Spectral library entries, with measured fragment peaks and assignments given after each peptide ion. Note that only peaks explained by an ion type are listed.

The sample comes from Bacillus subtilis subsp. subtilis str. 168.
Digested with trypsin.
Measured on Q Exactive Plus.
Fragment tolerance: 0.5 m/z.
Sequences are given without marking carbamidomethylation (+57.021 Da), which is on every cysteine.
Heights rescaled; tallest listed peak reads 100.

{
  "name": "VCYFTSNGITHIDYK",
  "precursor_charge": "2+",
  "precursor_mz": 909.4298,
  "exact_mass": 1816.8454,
  "masses": [310.1, 423.0, 425.1, 538.3, 675.5, 771.2, 776.4, 777.5, 780.2, 860.0, 946.4, 947.5, 1025.5, 1043.5, 1060.5, 1061.6, 1147.7, 1148.6, 1230.4, 1231.6, 1248.6, 1249.6, 1262.6, 1280.4, 1393.8, 1395.0, 1490.7, 1491.6, 1508.6, 1509.6, 1558.8, 1559.9, 1671.7, 1672.9],
  "heights": [39, 9, 16, 14, 27, 8, 50, 22, 26, 26, 23, 12, 9, 8, 26, 7, 39, 24, 6, 12, 47, 30, 7, 12, 36, 31, 7, 9, 100, 84, 25, 15, 10, 10],
  "label": ["y2", "b3", "y3", "y4", "y5", "y13-H2O++", "y6", "y6 isotope", "y13++", "y14++", "y8", "y8 isotope", "b9-NH3", "y9-NH3", "y9", "y9 isotope", "y10", "y10 isotope", "y11-H2O", "y11-NH3", "y11", "y11 isotope", "b11-H2O", "b11", "b12", "b12 isotope", "b13-H2O", "b13-NH3", "b13", "b13 isotope", "y13", "y13 isotope", "b14", "b14 isotope"]
}
Posterior probability: 0.99